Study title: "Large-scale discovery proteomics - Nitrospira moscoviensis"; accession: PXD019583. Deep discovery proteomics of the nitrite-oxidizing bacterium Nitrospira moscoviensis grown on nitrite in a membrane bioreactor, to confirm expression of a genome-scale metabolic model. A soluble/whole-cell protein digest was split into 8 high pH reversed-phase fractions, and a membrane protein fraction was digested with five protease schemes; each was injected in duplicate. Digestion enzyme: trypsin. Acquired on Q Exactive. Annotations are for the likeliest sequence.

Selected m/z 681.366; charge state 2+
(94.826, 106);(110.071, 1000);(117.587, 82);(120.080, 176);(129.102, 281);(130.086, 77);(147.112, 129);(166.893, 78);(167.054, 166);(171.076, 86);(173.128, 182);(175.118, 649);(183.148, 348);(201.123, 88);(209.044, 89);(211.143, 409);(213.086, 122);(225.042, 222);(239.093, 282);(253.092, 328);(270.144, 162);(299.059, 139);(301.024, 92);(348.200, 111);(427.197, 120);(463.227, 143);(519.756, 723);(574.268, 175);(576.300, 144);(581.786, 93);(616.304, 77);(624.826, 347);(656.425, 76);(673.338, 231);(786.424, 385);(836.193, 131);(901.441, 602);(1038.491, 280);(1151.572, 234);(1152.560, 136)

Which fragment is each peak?
y1: 175.118
y3: 427.197
y4: 574.268
y5: 673.338
y6: 786.424
y7: 901.441
y8: 1038.491
y8++: 519.756
y9: 1151.572
y9++: 576.300
y10++: 624.826
b2: 211.143
y10-NH3++: 616.304
a2: 183.148
internal HD: 253.092
internal PLH: 348.200
internal PLHD: 463.227
imm H: 110.071
imm F: 120.080

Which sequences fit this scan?
IPLHDLVFHDR (very high, 99%)

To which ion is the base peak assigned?
Peak at m/z 110.071, assigned imm H: the immonium ion of histidine.

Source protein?
corrinoid adenosyltransferase (NITMOv2_1603, A0A0K2GBQ9), residues 203 to 213.

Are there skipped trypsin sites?
Missed sites: 0.